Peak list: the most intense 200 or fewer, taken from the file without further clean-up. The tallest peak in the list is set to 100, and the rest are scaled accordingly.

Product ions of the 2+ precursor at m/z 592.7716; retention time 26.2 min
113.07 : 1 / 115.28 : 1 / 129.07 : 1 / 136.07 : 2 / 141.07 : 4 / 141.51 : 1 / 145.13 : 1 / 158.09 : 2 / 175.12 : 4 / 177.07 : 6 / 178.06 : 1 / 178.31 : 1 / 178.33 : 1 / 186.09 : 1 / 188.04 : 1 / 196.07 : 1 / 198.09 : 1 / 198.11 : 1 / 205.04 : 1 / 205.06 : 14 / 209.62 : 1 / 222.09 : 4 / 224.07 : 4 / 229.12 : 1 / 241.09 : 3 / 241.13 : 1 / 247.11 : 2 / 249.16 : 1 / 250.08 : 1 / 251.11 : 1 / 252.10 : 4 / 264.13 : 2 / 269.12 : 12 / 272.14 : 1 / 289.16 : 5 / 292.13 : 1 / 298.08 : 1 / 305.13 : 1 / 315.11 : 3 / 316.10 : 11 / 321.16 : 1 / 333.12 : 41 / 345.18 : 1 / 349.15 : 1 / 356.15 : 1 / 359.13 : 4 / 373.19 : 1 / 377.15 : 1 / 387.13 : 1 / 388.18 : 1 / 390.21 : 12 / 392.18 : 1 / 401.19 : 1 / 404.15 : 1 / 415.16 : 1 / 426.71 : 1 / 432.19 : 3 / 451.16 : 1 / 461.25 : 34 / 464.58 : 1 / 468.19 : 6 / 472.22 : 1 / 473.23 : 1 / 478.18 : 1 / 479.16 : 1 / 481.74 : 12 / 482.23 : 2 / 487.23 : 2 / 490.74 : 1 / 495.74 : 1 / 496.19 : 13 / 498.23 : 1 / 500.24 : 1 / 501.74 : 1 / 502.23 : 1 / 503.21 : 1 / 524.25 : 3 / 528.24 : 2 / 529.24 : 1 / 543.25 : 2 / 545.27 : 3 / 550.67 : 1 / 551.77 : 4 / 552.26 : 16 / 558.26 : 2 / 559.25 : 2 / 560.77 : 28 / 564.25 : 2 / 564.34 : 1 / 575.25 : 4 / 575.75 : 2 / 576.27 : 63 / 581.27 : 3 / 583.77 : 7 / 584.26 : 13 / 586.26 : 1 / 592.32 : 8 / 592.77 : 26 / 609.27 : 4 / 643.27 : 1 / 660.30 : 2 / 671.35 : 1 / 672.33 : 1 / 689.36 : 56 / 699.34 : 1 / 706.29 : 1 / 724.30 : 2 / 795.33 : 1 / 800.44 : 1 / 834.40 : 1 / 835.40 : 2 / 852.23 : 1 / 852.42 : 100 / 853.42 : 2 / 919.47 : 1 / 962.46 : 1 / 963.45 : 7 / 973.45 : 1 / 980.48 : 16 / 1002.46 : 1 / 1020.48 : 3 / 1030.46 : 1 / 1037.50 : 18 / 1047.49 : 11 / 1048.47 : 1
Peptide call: M[Oxidation]GQYLDATNR, almost certain, 99%
Mods: oxidation on M1 | Calculated monoisotopic mass: 1183.5292 Da | Share of listed intensity explained: 83% | Bond coverage: 9 of 9 | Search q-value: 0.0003
Identified fragments: 136.07 is imm. Y, 141.07 is b2-CH4SO, 158.09 is y1-NH3, 175.12 is y1, 177.07 is a2, 186.09 is internal-GQ, 205.06 is b2, 229.12 is internal-LD, 264.13 is internal-QY-CO, 269.12 is b3-CH4SO, 272.14 is y2-NH3, 289.16 is y2, 292.13 is internal-QY, 305.13 is a3, 315.11 is b3-H2O, 316.10 is b3-NH3, 333.12 is b3, 345.18 is y6²⁺, 349.15 is internal-GQY, 373.19 is y3-NH3, 390.21 is y3, 392.18 is internal-YLD, 426.71 is y7²⁺, 432.19 is b4-CH4SO, 461.25 is y4, 468.19 is a4, 478.18 is b4-H2O, 479.16 is b4-NH3, 481.74 is y8-H2O²⁺, 482.23 is y8-NH3²⁺, 490.74 is y8²⁺, 496.19 is b4, 545.27 is b5-CH4SO, 558.26 is y5-H2O, 559.25 is y5-NH3, 560.77 is precursor-CH4SO²⁺, 576.27 is y5, 581.27 is a5, 583.77 is precursor-H2O²⁺, 584.26 is precursor-NH3²⁺, 592.77 is precursor²⁺, 609.27 is b5, 660.30 is b6-CH4SO, 671.35 is y6-H2O, 672.33 is y6-NH3, 689.36 is y6, 706.29 is b6-H2O, 724.30 is b6, 795.33 is b7, 834.40 is y7-H2O, 835.40 is y7-NH3, 852.42 is y7, 853.42 is y7 M+1, 962.46 is y8-H2O, 963.45 is y8-NH3, 980.48 is y8, 1020.48 is y9-NH3, 1037.50 is y9

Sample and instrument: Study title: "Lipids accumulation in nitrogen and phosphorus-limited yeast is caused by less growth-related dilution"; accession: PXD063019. Species in the dataset: Yarrowia lipolytica and Rhodotorula toruloides. Sample details: strain: IFO0880; material: cells; method: label-free data-dependent acquisition, Orbitrap Fusion Lumos. Digested with trypsin. Which fragmentation method? HCD.